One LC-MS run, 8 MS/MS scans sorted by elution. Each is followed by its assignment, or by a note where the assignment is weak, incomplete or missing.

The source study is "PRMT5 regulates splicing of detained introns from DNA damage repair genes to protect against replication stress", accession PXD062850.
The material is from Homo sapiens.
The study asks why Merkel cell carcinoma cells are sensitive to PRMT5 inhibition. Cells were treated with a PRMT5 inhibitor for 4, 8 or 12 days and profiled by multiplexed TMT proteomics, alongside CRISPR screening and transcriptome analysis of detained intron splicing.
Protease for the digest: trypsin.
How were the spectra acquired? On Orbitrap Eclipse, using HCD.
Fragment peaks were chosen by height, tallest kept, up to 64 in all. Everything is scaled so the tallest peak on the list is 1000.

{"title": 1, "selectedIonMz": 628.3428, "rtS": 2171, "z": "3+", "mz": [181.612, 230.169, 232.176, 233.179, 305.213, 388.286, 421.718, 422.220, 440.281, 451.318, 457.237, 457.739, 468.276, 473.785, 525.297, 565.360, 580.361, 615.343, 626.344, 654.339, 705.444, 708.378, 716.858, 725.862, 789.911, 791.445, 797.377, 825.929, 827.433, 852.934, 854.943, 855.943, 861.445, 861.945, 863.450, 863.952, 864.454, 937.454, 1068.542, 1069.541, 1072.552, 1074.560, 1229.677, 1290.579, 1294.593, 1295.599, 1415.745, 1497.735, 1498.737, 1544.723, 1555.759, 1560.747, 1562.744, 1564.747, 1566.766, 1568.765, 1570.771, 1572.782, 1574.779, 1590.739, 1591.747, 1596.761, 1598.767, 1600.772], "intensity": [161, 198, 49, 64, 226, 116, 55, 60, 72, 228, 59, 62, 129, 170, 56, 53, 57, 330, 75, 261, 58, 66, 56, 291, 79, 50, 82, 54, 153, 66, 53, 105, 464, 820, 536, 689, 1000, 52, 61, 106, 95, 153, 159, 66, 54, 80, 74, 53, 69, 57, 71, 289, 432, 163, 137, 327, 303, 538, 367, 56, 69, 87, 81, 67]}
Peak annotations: no ion series assigned
Match: unassigned

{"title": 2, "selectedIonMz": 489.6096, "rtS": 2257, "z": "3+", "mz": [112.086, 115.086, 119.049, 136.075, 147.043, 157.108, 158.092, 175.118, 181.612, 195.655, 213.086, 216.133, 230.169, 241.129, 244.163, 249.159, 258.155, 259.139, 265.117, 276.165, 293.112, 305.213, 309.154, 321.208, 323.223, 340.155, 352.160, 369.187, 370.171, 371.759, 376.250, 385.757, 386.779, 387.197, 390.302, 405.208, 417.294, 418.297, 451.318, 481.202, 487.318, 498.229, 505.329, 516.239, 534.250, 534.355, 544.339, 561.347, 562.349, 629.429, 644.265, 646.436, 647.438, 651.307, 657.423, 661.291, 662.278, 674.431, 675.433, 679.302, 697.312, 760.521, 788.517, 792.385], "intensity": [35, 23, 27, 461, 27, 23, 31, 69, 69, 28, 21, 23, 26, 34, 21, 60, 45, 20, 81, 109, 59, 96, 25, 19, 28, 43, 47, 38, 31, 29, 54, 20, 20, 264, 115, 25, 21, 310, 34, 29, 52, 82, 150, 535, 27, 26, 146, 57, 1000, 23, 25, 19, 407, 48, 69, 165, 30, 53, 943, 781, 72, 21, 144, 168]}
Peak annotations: no ion series assigned
Match: not identified

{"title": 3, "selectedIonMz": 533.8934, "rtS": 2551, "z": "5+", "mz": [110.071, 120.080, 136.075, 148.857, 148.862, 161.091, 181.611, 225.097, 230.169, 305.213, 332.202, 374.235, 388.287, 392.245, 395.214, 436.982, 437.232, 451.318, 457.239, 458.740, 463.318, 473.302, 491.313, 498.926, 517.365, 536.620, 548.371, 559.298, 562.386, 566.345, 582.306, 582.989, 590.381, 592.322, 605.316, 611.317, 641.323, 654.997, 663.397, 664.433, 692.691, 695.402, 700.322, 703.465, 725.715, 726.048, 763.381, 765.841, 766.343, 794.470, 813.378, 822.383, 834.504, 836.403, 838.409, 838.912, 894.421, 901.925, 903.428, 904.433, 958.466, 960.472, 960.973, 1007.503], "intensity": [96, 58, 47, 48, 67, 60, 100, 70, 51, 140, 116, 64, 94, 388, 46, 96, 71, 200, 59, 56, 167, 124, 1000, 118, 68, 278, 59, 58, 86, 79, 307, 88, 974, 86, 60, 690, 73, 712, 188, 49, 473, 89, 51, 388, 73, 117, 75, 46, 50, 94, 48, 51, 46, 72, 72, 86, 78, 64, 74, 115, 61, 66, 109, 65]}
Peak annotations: 451.32 (y1) | 566.35 (y2) | 663.40 (y3) | 332.20 (y3^2+) | 641.32 (y9^2+) | 498.93 (y11^3+) | 536.62 (y12^3+) | 582.31 (y13^3+) | 611.32 (y14^3+) | 655.00 (y15^3+) | 692.69 (y16^3+) | 725.72 (y17^3+) | 392.25 (b1) | 491.31 (b2) | 590.38 (b3) | 703.47 (b4) | 834.50 (b5) | 559.30 (b13^3+) | 592.32 (b14^3+) | 473.30 (b2-H2O) | 463.32 (a2) | 562.39 (a3) | 225.10 (internal-SH) | 110.07 (H immonium) | 305.21 (whole tag) | 726.05 (y17^3+ M+1)
Match: [TMTpro]-SVVLMSHLGRPDGVPMPDK[TMTpro] with a sodium ion in place of a proton (+21.982 Da); the site is not settled (probable, 90%)

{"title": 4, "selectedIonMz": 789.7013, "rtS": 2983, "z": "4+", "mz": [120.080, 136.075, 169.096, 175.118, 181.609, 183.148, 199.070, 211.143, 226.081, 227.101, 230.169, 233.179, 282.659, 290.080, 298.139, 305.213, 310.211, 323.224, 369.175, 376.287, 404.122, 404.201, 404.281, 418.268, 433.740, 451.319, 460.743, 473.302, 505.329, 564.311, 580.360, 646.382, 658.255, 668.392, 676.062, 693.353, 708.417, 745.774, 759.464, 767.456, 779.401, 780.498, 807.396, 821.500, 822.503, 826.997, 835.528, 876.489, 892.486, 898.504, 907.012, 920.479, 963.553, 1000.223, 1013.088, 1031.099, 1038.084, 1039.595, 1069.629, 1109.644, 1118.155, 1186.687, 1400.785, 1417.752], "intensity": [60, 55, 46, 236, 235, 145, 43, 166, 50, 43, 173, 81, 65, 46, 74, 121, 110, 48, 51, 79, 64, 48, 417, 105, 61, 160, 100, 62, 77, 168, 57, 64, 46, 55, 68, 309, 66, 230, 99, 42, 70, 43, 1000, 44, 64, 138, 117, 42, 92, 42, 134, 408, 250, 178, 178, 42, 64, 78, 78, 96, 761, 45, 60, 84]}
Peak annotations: 175.12 (y1) | 835.53 (y4) | 418.27 (y4^2+) | 827.00 (y9^2+) | 907.01 (y10^2+) | 963.55 (y11^2+) | 1013.09 (y12^2+) | 1069.63 (y13^2+) | 1118.16 (y14^2+) | 745.77 (y14^3+) | 404.28 (b1) | 564.31 (b2) | 693.35 (b3) | 807.40 (b4) | 920.48 (b5) | 898.50 (y10-NH3^2+) | 1109.64 (y14-NH3^2+) | 376.29 (a1) | 779.40 (a4) | 892.49 (a5) | 183.15 (internal-IP-CO) | 211.14 (internal-IP) | 290.08 (internal-C[Carbamidomethyl]E) | 310.21 (internal-PIV) | 404.12 (internal-C[Carbamidomethyl]EN) | 305.21 (whole tag)
Match: [TMTpro]-VC[Carbamidomethyl]ENIPIVLC[Carbamidomethyl]GNK[TMTpro]VDIK[TMTpro]DR isolated at M+1 (secure, 99%)
Mods: a TMTpro tag on the N-terminus, carbamidomethylation on C2, carbamidomethylation on C10, a TMTpro tag on K13 and a TMTpro tag on K17
Formula: C119[13C]21H239N31[15N]6O39S2

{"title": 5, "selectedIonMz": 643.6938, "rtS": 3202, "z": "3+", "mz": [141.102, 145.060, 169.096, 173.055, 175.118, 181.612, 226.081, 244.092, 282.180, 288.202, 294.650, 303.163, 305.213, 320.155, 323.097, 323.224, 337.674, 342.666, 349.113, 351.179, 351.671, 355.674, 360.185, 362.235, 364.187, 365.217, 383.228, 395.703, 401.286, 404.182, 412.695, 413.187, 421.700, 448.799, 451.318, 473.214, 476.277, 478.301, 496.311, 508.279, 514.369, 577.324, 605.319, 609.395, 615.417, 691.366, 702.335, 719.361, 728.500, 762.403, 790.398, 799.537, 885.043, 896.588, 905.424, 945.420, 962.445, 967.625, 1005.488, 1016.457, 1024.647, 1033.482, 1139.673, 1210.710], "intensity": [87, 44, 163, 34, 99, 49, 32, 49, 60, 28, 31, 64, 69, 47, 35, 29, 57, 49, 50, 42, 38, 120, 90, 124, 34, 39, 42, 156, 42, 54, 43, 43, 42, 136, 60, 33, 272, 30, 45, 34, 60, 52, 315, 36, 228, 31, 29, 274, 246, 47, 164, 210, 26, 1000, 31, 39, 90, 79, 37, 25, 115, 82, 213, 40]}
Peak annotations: 175.12 (y1) | 288.20 (y2) | 401.29 (y3) | 514.37 (y4) | 615.42 (y5) | 728.50 (y6) | 799.54 (y7) | 896.59 (y8) | 448.80 (y8^2+) | 967.63 (y9) | 1024.65 (y10) | 1139.67 (y11) | 1210.71 (y12) | 362.24 (b1) | 476.28 (b2) | 605.32 (b3) | 719.36 (b4) | 790.40 (b5) | 905.42 (b6) | 962.45 (b7) | 1033.48 (b8) | 702.34 (b4-NH3) | 945.42 (b7-NH3) | 1016.46 (b8-NH3) | 577.32 (a3) | 691.37 (a4) | 762.40 (a5) | 1005.49 (a8) | 141.10 (internal-AP-CO) | 145.06 (internal-N[Deamidated]G-CO) | 169.10 (internal-AP) | 173.06 (internal-N[Deamidated]G) | 226.08 (internal-NE-H2O) | 244.09 (internal-NE) | 282.18 (internal-PAI) | 383.23 (internal-PAIT) | 496.31 (internal-PAITL) | 609.40 (internal-PAITLL) | 305.21 (whole tag)
Match: [TMTpro]-GNENAN[Deamidated]GAPAITLLIR (secure, 99%)
Mods: a TMTpro tag on the N-terminus and deamidation on N6
Formula: C77[13C]7H142N22[15N]2O27

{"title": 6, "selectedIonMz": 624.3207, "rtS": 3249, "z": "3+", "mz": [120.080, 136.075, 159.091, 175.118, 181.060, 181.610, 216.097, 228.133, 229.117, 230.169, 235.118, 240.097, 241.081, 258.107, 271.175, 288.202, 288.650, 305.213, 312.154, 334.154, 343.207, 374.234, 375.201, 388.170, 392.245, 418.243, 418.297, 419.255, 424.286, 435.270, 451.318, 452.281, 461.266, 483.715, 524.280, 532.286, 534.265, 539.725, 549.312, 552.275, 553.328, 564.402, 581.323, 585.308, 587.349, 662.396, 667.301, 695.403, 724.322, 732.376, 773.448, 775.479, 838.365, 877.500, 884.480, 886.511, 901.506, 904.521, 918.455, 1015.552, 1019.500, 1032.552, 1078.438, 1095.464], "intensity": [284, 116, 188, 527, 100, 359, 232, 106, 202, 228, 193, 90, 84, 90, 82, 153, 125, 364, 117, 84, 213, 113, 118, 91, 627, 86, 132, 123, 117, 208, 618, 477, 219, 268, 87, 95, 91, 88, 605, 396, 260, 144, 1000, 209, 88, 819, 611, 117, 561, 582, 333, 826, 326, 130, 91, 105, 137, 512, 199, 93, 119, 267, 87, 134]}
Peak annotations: 175.12 (y1) | 288.20 (y2) | 435.27 (y3) | 549.31 (y4) | 662.40 (y5) | 775.48 (y6) | 904.52 (y7) | 392.25 (b1) | 552.28 (b2) | 667.30 (b3) | 724.32 (b4) | 838.37 (b5) | 1095.46 (b7) | 271.18 (y2-NH3) | 418.24 (y3-NH3) | 532.29 (y4-NH3) | 886.51 (y7-H2O) | 1015.55 (y8-NH3) | 534.27 (b2-H2O) | 1078.44 (b7-NH3) | 524.28 (a2) | 228.13 (internal-LN) | 240.10 (internal-QE-H2O) | 258.11 (internal-QE) | 375.20 (internal-LNF) | 120.08 (F immonium) | 305.21 (whole tag)
Match: [TMTpro]-SC[Carbamidomethyl]DGNQELLNFLR isolated at M+1 (secure, 99%)
Mods: a TMTpro tag on the N-terminus and carbamidomethylation on C2
Formula: C73[13C]7H129N21[15N]2O26S

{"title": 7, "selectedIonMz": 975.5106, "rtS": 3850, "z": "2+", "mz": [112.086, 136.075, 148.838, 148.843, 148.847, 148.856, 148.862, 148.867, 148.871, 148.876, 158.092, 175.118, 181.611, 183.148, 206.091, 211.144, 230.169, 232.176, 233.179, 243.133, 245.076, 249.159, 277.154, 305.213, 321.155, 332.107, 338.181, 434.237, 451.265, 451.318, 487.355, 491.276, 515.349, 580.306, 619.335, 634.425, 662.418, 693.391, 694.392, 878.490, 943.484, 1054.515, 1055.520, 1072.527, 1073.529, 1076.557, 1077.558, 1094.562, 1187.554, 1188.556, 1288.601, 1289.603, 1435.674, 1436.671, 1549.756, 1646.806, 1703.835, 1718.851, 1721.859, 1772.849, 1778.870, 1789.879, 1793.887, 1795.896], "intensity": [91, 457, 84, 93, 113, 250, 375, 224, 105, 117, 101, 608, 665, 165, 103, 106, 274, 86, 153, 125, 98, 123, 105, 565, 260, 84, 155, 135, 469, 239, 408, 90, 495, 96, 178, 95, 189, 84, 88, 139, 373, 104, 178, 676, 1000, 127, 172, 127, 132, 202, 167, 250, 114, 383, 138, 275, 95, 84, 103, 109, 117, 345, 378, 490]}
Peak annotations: 175.12 (y1) | 338.18 (y2) | 451.27 (y3) | 580.31 (y4) | 693.39 (y5) | 943.48 (y7) | 1072.53 (y8) | 1187.55 (y9) | 1288.60 (y10) | 1435.67 (y11) | 515.35 (b2) | 662.42 (b3) | 878.49 (b5) | 1094.56 (b7) | 158.09 (y1-NH3) | 321.16 (y2-NH3) | 434.24 (y3-NH3) | 1054.52 (y8-H2O) | 1076.56 (b7-H2O) | 487.36 (a2) | 634.43 (a3) | 332.11 (internal-DES) | 112.09 (R-NH3 immonium) | 136.08 (Y immonium) | 305.21 (whole tag) | 1289.60 (y10 M+1)
Match: [TMTpro]-PIFTDESYLELYR (secure, 99%)
Mods: a TMTpro tag on the N-terminus
Formula: C85[13C]7H137N17[15N]2O27

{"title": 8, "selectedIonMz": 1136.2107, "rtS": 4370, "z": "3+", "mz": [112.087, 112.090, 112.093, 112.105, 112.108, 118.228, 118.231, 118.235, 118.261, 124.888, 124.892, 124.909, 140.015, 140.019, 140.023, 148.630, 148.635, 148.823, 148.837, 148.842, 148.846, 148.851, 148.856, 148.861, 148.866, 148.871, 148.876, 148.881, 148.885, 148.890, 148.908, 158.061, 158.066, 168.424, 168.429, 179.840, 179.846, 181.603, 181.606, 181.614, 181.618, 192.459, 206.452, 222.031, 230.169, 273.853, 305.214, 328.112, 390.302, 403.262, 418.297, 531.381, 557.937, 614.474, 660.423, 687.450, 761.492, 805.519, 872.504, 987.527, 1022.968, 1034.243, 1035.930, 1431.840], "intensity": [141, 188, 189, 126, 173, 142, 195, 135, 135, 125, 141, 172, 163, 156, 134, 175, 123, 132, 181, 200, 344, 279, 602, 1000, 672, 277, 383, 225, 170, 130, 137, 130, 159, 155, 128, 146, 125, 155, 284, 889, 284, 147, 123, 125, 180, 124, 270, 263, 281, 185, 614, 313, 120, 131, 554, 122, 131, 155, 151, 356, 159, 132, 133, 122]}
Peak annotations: 805.52 (y4) | 403.26 (y4^2+) | 418.30 (b1) | 531.38 (b2) | 660.42 (b3) | 872.50 (b5) | 987.53 (b6) | 687.45 (y3-NH3) | 390.30 (a1) | 112.09 (R-NH3 immonium) | 305.21 (whole tag)
Match: [TMTpro]-ILEPDDFLDDLDDEDYEEDTPK[TMTpro]R isolated at M+1 (favoured, 75%)